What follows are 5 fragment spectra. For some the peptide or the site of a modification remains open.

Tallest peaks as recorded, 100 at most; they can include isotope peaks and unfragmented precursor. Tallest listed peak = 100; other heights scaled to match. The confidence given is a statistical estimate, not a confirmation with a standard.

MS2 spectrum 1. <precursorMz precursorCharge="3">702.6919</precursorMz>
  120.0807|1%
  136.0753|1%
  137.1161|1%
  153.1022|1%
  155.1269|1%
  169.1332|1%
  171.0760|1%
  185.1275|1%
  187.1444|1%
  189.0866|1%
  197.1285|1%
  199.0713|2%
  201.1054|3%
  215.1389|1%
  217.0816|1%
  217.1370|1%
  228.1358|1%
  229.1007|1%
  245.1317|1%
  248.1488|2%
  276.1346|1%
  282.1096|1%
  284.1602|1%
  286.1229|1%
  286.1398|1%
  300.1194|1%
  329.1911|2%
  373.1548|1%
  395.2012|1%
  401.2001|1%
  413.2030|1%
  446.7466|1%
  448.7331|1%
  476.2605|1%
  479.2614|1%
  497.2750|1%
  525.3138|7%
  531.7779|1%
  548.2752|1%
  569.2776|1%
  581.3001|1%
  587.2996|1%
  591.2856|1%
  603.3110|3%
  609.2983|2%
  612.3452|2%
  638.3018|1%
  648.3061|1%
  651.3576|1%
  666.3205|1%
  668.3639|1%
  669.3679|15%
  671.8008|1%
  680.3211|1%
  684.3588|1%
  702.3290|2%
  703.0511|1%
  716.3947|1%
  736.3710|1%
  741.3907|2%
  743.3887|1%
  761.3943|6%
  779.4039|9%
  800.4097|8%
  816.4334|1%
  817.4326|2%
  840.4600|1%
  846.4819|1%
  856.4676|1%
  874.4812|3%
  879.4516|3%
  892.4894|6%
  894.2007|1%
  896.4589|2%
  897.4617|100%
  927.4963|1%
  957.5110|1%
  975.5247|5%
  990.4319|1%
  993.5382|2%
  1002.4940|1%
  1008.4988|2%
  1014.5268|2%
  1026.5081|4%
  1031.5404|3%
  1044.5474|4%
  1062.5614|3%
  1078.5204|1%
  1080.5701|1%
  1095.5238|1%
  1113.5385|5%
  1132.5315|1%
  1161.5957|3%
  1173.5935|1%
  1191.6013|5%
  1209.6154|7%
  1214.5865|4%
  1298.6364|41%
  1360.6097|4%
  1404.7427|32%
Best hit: EK[Label:13C(6)15N(2)]EVDGLLTSEPMGSPVSSK[Label:13C(6)15N(2)] (0.99)
Backbone bonds with an ion: 14 of 19
Marked peaks: y1-H2O = 137.1161 | y1 = 155.1269 | int(PV-CO) = 169.1332 | int(TS-H2O) = 171.0760 | int(LT-CO) = 187.1444 | int(TS) = 189.0866 | int(PV) = 197.1285 | int(SE-H2O) = 199.0713 | int(PM-CO) = 201.1054 | int(LT) = 215.1389 | int(SE) = 217.0816 | int(PM) = 229.1007 | b2-H2O = 248.1488 | int(SPV) = 284.1602 | int(PMG) = 286.1229 | int(DGL) = 286.1398 | y3 = 329.1911 | int(PMGS) = 373.1548 | b3 = 395.2012 | b8++ = 446.7466 | b4-H2O = 476.2605 | b9++ = 497.2750 | y5 = 525.3138 | b10-H2O++ = 531.7779 | int(PMGSPV) = 569.2776 | a5 = 581.3001 | b5-H2O = 591.2856 | b5 = 609.2983 | y6 = 612.3452 | b6-H2O = 648.3061 | y7-H2O = 651.3576 | b6 = 666.3205 | y7 = 669.3679 | b7-H2O = 761.3943 | b7 = 779.4039 | y8 = 800.4097 | b8-H2O = 874.4812 | y9-H2O = 879.4516 | b8 = 892.4894 | y9 = 897.4617 | b9-H2O = 975.5247 | b9 = 993.5382 | y10-H2O = 1008.4988 | y10 = 1026.5081 | b10-H2O = 1062.5614 | b10 = 1080.5701 | y11-H2O = 1095.5238 | y11 = 1113.5385 | b11-H2O = 1191.6013 | b11 = 1209.6154 | y12 = 1214.5865

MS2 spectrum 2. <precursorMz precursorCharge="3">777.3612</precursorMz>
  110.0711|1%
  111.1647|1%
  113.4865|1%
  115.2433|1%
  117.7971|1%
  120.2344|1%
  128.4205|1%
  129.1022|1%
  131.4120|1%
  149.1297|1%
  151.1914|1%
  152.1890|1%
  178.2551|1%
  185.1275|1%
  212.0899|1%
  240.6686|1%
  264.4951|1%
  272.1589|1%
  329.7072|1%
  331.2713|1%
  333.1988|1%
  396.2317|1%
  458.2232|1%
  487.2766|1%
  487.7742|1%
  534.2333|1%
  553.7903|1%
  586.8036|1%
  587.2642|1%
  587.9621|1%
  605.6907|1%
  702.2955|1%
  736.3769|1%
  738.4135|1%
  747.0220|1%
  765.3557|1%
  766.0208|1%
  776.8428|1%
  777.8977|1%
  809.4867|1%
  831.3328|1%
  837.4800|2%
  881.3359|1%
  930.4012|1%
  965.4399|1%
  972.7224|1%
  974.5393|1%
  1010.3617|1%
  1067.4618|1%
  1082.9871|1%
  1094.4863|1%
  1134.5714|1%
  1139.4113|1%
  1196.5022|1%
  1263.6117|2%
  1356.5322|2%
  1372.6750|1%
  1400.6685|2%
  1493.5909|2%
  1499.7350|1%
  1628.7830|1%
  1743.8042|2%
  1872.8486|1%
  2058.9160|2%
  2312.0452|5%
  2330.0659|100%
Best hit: R[Label:13C(6)15N(4)]VSALNSVHC[Carbamidomethyl]EHVEDEGESR[Label:13C(6)15N(4)] (0.90)
Backbone bonds with an ion: 13 of 19
Marked peaks: imm(H) = 110.0711 | y1 = 185.1275 | y2 = 272.1589 | y4 = 458.2232 | b9++ = 487.7742 | y9++ = 534.2333 | y5 = 587.2642 | y6 = 702.2955 | b7 = 738.4135 | a8 = 809.4867 | y7 = 831.3328 | b8 = 837.4800 | y8 = 930.4012 | b17++ = 965.4399 | b9 = 974.5393 | y9 = 1067.4618 | b10 = 1134.5714 | y10 = 1196.5022 | b11 = 1263.6117 | y11 = 1356.5322 | a12 = 1372.6750 | b12 = 1400.6685 | y12 = 1493.5909 | b13 = 1499.7350 | b14 = 1628.7830 | b15 = 1743.8042 | b16 = 1872.8486 | b18 = 2058.9160 | precursor = 2330.0659

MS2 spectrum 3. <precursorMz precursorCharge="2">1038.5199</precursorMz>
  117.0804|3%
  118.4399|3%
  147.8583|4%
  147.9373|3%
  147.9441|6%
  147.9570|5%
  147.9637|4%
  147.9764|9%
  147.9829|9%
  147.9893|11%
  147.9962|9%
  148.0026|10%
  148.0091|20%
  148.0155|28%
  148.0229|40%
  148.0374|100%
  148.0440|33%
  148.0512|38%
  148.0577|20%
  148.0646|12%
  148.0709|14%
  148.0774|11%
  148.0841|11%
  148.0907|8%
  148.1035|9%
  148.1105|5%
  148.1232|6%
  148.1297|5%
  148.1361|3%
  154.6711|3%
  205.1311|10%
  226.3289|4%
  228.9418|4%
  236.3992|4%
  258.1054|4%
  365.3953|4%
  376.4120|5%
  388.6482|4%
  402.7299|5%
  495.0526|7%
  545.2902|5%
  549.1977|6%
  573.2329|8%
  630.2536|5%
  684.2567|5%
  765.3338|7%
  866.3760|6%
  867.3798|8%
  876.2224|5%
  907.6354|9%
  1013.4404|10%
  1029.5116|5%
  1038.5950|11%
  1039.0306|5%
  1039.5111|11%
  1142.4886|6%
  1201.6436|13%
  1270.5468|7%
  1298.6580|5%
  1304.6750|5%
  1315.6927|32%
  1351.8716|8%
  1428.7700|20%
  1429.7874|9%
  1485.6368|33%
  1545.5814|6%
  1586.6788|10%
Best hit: SDMNTVLNYIFSHAQVTK[Label:13C(6)15N(2)] (0.60)
Marked peaks: b5 = 549.1977 | b6-H2O = 630.2536 | precursor-H2O++ = 1029.5116 | y10 = 1201.6436 | y11-NH3 = 1298.6580 | y11 = 1315.6927 | y12 = 1428.7700

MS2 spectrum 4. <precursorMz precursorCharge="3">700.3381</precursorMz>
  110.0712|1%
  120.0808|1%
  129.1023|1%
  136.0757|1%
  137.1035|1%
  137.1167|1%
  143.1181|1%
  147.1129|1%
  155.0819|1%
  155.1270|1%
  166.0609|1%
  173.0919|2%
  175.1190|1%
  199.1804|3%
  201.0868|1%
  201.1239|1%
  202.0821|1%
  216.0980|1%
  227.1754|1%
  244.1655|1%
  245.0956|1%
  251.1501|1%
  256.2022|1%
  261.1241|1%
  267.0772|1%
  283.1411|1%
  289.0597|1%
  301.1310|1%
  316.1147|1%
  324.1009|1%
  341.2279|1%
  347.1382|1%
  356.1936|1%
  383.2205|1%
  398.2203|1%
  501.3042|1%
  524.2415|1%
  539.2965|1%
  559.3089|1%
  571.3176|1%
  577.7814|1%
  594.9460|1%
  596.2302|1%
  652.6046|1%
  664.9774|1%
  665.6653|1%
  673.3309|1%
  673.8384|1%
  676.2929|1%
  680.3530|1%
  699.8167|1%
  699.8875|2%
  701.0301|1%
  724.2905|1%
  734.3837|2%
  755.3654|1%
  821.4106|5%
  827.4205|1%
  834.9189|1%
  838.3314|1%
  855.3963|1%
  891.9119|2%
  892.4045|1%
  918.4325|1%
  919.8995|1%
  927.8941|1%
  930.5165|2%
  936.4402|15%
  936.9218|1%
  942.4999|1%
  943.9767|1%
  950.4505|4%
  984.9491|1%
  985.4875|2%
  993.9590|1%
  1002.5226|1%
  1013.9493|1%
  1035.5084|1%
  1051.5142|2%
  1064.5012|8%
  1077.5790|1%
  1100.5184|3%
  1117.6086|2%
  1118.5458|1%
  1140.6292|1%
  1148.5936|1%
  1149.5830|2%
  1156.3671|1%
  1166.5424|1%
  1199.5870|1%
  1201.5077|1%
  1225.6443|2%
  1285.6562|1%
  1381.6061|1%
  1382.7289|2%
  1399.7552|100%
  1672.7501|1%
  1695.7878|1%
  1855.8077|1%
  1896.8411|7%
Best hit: LLEAHEEQNVDSYTESVK[Label:13C(6)15N(2)] (0.90)
Backbone bonds with an ion: 10 of 17
Marked peaks: imm(H) = 110.0712 | imm(Y) = 136.0757 | y1-H2O = 137.1167 | y1 = 155.1270 | a2 = 199.1804 | b2 = 227.1754 | y3 = 341.2279 | b9-NH3++ = 524.2415 | y5 = 571.3176 | y6 = 734.3837 | y7 = 821.4106 | y8-H2O = 918.4325 | y8 = 936.4402 | y16++ = 936.9218 | b8 = 950.4505 | y17-NH3++ = 984.9491 | y9 = 1035.5084 | b9 = 1064.5012 | y14 = 1672.7501 | y16-NH3 = 1855.8077

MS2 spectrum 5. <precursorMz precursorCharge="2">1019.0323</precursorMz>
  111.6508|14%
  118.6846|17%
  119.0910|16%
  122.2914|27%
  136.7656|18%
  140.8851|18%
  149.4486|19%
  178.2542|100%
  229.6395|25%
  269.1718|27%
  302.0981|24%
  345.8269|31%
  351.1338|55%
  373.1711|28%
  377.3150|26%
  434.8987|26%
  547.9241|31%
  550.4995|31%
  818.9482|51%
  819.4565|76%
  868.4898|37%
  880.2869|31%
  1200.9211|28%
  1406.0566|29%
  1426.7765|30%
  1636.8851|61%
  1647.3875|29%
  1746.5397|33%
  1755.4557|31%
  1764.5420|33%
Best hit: GEDVPLTEQTVSQVLQSAK[Label:13C(6)15N(2)] (0.60)
Marked peaks: b3 = 302.0981 | y15++ = 818.9482 | y15++ 13C = 819.4565 | y8 = 868.4898 | y13 = 1426.7765 | y15 = 1636.8851

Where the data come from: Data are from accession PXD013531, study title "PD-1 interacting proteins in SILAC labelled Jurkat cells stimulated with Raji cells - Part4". Source species: Homo sapiens. Protease used: trypsin. Data acquired on Orbitrap Fusion Lumos. The peak lists were processed by MaxQuant, which moves fragments of known charge to their 1+ m/z.